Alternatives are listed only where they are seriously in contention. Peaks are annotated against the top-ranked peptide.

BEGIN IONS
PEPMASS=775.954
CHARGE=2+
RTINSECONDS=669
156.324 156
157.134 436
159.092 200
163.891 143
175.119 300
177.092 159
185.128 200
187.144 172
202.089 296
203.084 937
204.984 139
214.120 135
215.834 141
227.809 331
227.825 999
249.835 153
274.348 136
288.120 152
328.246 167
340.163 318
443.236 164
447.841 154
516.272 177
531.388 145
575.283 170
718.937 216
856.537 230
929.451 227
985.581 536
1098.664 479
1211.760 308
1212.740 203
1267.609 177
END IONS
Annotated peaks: 175.119 [y1] | 340.163 [b3] | 718.937 [y12++] | 856.537 [y7] | 985.581 [y8] | 1098.664 [y9] | 1211.760 [y10]
Putative IDs:
* NPQLIELKNVLNR [0.99]
Calculated monoisotopic mass: 1549.8940 Da; Explained intensity: 27%; Bonds covered: 6 of 12; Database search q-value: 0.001; Order taken from the database: P2-Q3, L7-N12

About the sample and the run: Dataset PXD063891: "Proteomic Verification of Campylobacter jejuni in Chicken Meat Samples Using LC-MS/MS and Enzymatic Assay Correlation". Organism: Campylobacter jejuni. The sample: material: bacterial colonies isolated from retail chicken meat; medium: selective agar, microaerobic, 37 °C; extract: whole-cell lysate, in-gel trypsin digest. Peptides were generated by digestion with trypsin. MS used: Orbitrap Exploris 240.